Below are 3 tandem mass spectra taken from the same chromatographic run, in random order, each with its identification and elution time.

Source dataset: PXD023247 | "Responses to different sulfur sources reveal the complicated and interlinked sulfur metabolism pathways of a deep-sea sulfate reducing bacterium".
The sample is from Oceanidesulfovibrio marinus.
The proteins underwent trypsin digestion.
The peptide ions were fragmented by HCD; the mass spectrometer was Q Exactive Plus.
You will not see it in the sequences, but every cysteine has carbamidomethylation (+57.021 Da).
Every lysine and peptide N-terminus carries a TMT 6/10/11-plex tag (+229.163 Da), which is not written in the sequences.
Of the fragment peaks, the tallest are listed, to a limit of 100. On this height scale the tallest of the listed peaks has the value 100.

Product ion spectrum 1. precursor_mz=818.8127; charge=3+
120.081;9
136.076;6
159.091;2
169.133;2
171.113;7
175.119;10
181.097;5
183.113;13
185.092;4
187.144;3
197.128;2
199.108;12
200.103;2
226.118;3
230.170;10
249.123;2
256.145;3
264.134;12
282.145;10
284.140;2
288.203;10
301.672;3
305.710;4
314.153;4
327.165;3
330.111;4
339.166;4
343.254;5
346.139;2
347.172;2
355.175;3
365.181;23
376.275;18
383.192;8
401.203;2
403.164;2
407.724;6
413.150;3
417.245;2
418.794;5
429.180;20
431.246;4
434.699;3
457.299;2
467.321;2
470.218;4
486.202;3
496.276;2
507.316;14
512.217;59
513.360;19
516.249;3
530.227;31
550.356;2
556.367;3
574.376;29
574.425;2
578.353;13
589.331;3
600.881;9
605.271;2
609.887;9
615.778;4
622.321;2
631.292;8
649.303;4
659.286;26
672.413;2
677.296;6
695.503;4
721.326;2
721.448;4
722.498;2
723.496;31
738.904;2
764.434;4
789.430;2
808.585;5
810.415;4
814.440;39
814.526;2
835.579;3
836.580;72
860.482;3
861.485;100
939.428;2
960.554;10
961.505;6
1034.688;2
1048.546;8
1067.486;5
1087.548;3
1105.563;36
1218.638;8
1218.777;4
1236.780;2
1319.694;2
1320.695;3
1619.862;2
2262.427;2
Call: LGLPLLPTTTIGSFPQTAEIR
Confidence: 0.99
What each peak is: 175.119 y1 | 288.203 y2 | 417.245 y3 | 589.331 y5 | 814.440 y7 | 407.724 y7++ | 961.505 y8 | 1048.546 y9 | 1105.563 y10 | 1218.638 y11 | 1319.694 y12 | 343.254 b1 | 513.360 b3 | 723.496 b5 | 836.580 b6 | 1034.688 b8 | 1236.780 b10 | 1087.548 y10-H2O | 695.503 a5 | 808.585 a6 | 327.165 internal PQT | 401.203 internal PTTT | 120.081 Imm-F | 230.170 intact tag | 1320.695 y12 13C
tR = 57.1 min

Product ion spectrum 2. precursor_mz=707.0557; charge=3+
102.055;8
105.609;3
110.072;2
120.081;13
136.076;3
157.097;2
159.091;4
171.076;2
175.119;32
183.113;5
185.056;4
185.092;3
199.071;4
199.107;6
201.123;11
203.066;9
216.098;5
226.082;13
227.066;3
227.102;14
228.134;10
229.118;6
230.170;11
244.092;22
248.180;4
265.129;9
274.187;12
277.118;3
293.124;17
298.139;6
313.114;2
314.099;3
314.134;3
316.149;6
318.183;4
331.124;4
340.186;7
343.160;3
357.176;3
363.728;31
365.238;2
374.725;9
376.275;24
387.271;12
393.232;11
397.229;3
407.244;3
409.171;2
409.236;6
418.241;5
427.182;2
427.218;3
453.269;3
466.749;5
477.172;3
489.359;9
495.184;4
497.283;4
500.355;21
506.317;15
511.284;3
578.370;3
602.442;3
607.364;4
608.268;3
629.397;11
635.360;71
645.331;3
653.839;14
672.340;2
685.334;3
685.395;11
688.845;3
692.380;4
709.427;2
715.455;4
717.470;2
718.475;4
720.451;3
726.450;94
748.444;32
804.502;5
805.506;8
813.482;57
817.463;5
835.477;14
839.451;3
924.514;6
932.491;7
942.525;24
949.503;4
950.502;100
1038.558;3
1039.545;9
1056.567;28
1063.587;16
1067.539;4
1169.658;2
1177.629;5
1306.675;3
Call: YLELSDLNESPELLVR
Confidence: 0.99
What each peak is: 175.119 y1 | 274.187 y2 | 387.271 y3 | 500.355 y4 | 629.397 y5 | 726.450 y6 | 363.728 y6++ | 813.482 y7 | 407.244 y7++ | 942.525 y8 | 1056.567 y9 | 1169.658 y10 | 393.232 b1 | 506.317 b2 | 635.360 b3 | 748.444 b4 | 835.477 b5 | 950.502 b6 | 1063.587 b7 | 1177.629 b8 | 1306.675 b9 | 709.427 y6-NH3 | 924.514 y8-H2O | 1038.558 y9-H2O | 1039.545 y9-NH3 | 817.463 b5-H2O | 932.491 b6-H2O | 365.238 a1 | 607.364 a3 | 720.451 a4 | 157.097 internal SP-CO | 183.113 internal LS-H2O | 185.056 internal SD-H2O | 185.092 internal SP | 199.107 internal PE-CO | 201.123 internal LS | 203.066 internal SD | 216.098 internal NE-CO | 226.082 internal NE-H2O | 227.102 internal PE | 228.134 internal LN | 229.118 internal DL | 244.092 internal NE | 298.139 internal LSD-H2O | 313.114 internal NES-H2O | 314.134 internal ESP | 316.149 internal LSD | 331.124 internal NES | 340.186 internal PEL | 343.160 internal DLN | 357.176 internal LNE | 427.218 internal SPEL | 453.269 internal PELL | 102.055 Imm-E | 136.076 Imm-Y | 230.170 intact tag
tR = 52.8 min

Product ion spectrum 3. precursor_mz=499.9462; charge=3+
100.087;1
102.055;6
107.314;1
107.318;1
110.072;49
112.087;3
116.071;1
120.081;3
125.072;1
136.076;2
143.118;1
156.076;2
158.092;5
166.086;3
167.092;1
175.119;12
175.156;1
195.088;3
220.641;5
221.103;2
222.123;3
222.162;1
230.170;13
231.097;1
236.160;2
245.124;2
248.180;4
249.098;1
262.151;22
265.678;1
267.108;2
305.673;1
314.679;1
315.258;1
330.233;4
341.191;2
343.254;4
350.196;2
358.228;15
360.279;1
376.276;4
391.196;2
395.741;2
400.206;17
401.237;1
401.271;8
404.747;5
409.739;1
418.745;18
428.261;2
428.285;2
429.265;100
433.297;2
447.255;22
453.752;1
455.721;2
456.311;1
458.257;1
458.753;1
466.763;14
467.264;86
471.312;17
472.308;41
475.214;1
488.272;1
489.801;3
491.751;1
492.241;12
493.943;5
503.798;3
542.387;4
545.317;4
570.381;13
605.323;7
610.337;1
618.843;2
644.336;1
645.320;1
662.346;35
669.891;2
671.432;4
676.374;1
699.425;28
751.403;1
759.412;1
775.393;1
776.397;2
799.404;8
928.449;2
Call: LQVEHGITESR
Confidence: 0.99
What each peak is: 175.119 y1 | 262.151 y2 | 391.196 y3 | 492.241 y4 | 605.323 y5 | 662.346 y6 | 799.404 y7 | 400.206 y7++ | 928.449 y8 | 343.254 b1 | 471.312 b2 | 570.381 b3 | 699.425 b4 | 418.745 b5++ | 447.255 b6++ | 503.798 b7++ | 618.843 b9++ | 158.092 y1-NH3 | 245.124 y2-NH3 | 475.214 y4-NH3 | 644.336 y6-H2O | 645.320 y6-NH3 | 455.721 y8-H2O++ | 409.739 b5-H2O++ | 545.317 b8-H2O++ | 315.258 a1 | 542.387 a3 | 671.432 a4 | 493.943 parent-H2O+++ | 167.092 internal HG-CO | 195.088 internal HG | 231.097 internal TE | 249.098 internal EH-H2O | 267.108 internal EH | 102.055 Imm-E | 110.072 Imm-H | 112.087 Imm-R-NH3 | 230.170 intact tag
tR = 20.2 min